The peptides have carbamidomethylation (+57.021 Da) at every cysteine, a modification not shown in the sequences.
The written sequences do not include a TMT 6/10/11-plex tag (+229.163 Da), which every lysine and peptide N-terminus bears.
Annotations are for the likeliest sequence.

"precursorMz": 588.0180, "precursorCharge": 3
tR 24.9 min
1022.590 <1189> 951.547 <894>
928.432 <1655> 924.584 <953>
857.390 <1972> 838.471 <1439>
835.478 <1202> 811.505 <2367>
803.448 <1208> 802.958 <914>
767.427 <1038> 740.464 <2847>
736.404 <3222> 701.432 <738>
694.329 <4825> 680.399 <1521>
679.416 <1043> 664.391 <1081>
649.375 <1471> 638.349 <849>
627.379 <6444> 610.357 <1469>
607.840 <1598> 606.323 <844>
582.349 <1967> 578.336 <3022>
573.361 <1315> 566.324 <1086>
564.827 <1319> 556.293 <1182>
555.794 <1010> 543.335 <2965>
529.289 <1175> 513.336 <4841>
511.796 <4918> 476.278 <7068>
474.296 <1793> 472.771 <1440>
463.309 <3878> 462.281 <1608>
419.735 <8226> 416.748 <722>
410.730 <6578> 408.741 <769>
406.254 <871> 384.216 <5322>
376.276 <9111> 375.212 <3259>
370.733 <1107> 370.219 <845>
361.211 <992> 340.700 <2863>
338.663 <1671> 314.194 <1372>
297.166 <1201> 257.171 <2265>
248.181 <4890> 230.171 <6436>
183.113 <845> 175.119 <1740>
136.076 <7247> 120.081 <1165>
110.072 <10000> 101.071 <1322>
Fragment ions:
y1	376.276
y2	513.336
y2^2+	257.171
y3	627.379
y3^2+	314.194
y4	740.464
y4^2+	370.733
y5	811.505
y5^2+	406.254
y6	924.584
y9^2+	610.357
b3	543.335
b4	680.399
b4^2+	340.700
b5	767.427
b5^2+	384.216
b6	838.471
b6^2+	419.735
b7	951.547
b7^2+	476.278
b8	1022.590
b8^2+	511.796
b5-H2O^2+	375.212
b6-H2O^2+	410.730
precursor-NH3^3+	582.349
immonium H	110.072
whole tag	230.171
Top candidate: ALEHSALAINHK (99%)
Elemental formula: C73[13C]8H134N20[15N]2O21 | Calculated mass: 1761.0303 Da | Bonds covered: 9 of 11 | Order not fixed by the main ion series: A1-E3
Likely interfering peptide: DTTM(+15.99)YAVSADSK [z=3] - y2 463.309, y3 578.336, y4 649.375, b4 694.329, y5 736.404, y6 835.478, b5 857.390, b6 928.432

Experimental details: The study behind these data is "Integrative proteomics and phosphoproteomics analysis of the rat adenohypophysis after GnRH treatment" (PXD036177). This sample is of Rattus norvegicus origin. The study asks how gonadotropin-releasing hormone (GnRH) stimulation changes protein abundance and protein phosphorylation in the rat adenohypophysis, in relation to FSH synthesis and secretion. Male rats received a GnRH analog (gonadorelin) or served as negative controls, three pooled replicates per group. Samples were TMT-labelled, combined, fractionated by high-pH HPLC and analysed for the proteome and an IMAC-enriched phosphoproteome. Experimental condition: material: adenohypophysis; multiplexed conditions: negative control and GnRH (gonadorelin) treated. The digestion used trypsin. Note that the data were acquired on Q Exactive HF with HCD fragmentation.